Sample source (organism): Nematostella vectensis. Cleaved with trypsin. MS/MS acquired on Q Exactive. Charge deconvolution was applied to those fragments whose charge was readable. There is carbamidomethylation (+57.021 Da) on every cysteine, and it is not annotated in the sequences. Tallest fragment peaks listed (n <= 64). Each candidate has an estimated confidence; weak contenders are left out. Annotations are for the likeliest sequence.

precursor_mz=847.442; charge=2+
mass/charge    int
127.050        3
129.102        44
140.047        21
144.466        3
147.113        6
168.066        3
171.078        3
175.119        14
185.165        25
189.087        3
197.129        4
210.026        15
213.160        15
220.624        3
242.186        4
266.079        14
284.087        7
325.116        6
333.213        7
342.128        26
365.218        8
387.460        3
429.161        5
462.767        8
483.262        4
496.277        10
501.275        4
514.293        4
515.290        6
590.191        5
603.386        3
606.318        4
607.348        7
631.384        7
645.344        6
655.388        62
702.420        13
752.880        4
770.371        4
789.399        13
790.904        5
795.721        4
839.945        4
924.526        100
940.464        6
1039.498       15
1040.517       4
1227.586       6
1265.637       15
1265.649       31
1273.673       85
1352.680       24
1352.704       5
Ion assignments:
175.119: y1 +R
655.388: y6
924.526: y9 +PTA
462.767: y9^2
1265.649: y12 +PED
1352.680: y13 +S
790.904: y15^2 +VE
213.160: b2 +LV
1039.498: b10
185.165: a2
342.128: internal PED
429.161: internal SPED
Peptide candidates:
1. LVESPEDPTAPPSAKR: 0.90
Intensity explained: 47%
From protein: Glucosamine-6-phosphate isomerase (NEMVEDRAFT_v1g180131, A7RND1)
Measured neutral mass: 1692.869 Da
Order not fixed by the main ion series: P5-D7, P8-A10, P11-K15